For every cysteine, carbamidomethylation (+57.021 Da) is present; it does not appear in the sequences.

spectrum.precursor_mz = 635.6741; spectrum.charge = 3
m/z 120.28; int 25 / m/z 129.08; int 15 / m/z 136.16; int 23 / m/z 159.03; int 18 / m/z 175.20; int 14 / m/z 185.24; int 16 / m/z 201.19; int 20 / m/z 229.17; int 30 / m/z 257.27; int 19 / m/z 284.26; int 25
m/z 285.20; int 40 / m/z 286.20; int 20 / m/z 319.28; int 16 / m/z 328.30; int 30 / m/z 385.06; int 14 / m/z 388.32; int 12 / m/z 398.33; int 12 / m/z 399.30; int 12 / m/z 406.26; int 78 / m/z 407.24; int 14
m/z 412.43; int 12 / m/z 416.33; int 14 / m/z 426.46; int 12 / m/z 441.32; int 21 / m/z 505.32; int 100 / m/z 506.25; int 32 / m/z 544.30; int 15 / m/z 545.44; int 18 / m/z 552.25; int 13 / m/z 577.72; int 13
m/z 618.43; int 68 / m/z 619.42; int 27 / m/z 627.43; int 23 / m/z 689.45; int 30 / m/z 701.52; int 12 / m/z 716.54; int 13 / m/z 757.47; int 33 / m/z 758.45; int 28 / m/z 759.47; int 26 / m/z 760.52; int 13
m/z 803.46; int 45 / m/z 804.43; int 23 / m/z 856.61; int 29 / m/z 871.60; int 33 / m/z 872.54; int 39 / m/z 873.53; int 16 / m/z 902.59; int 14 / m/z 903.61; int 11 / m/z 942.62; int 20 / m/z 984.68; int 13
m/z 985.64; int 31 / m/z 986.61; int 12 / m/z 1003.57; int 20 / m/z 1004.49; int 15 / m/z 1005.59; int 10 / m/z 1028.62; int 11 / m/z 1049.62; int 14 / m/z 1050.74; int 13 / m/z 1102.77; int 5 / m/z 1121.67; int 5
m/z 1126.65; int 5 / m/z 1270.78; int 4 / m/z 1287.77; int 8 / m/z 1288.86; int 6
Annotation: 120.28 (F immonium), 175.20 (y1), 201.19 (a2), 229.17 (b2), 319.28 (y3), 328.30 (b3), 388.32 (y4-H2O), 406.26 (y4), 407.24 (y4 isotope), 441.32 (b4), 505.32 (y5), 506.25 (y5 isotope), 618.43 (y6), 619.42 (y6 isotope), 689.45 (y7), 757.47 (b7), 803.46 (y8), 804.43 (y8 isotope), 856.61 (b8), 902.59 (y9), 1003.57 (b9), 1004.49 (b9 isotope), 1049.62 (y10), 1102.77 (b10), 1270.78 (b12-NH3), 1287.77 (b12), 1288.86 (b12 isotope)
Suggested sequence: LDVLSNDVFVNALVSSGR (prob. 99%)
PTMs: none
Elemental formula: C83H137N23O28
Theoretical neutral mass: 1904.0003 Da
Intensity explained: 53%
Order not shown by the fragments: L1-D2, S5-D7, S16-G17

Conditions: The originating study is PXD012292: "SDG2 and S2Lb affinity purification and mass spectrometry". organism=Arabidopsis thaliana. Affinity purification-mass spectrometry was used to identify proteins interacting with the Arabidopsis histone H3K4 methyltransferase SDG2 and the COMPASS-like subunit S2Lb. Immunoprecipitates from myc-SDG2 and S2Lb-GFP expressing seedlings were compared with wild-type seedling controls across biological replicates. The sample was digested using trypsin. Spectra were acquired on Orbitrap Fusion. Fragments were measured at unit resolution, so match them within 0.5 m/z.